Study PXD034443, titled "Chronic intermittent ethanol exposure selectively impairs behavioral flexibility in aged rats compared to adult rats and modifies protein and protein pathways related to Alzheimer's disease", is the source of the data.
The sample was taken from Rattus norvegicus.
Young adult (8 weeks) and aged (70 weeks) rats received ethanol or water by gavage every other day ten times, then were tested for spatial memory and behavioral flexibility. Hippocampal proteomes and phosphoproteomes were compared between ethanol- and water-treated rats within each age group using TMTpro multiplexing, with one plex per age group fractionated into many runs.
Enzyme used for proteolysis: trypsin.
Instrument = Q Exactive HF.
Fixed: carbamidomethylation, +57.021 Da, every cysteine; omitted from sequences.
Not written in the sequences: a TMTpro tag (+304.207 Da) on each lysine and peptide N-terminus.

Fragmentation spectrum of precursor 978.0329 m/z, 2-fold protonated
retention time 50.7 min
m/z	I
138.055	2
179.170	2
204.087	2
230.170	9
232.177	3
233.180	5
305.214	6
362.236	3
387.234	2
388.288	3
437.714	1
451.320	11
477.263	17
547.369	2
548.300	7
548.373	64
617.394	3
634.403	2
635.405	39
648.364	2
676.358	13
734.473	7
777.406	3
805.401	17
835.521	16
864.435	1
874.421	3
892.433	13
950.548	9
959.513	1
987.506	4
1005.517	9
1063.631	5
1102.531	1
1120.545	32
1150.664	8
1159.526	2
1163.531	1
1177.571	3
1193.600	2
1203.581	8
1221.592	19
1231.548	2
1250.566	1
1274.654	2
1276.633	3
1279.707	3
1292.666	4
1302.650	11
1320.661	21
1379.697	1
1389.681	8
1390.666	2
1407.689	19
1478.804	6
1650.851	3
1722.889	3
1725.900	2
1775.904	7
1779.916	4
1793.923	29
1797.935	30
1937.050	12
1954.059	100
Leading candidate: GN[Deamidated]AQESLDTVSPK
Estimated probability: 99%
Modifications: deamidation on N2
Monoisotopic mass: 1954.0504 Da
Bond coverage: 12 of 12
Taxon: Rattus norvegicus
Labelled peaks: y1 = 451.320 | y2 = 548.373 | y3 = 635.405 | y4 = 734.473 | y5 = 835.521 | y6 = 950.548 | y7 = 1063.631 | y8 = 1150.664 | y9 = 1279.707 | y11 = 1478.804 | b1 = 362.236 | b2 = 477.263 | b3 = 548.300 | b4 = 676.358 | b5 = 805.401 | b6 = 892.433 | b7 = 1005.517 | b8 = 1120.545 | b9 = 1221.592 | b10 = 1320.661 | b11 = 1407.689 | y3-H2O = 617.394 | b6-H2O = 874.421 | b7-H2O = 987.506 | b8-H2O = 1102.531 | b9-H2O = 1203.581 | b10-H2O = 1302.650 | b11-H2O = 1389.681 | b11-NH3 = 1390.666 | a4 = 648.364 | a5 = 777.406 | a6 = 864.435 | a9 = 1193.600 | a10 = 1292.666 | a11 = 1379.697 | whole tag = 305.214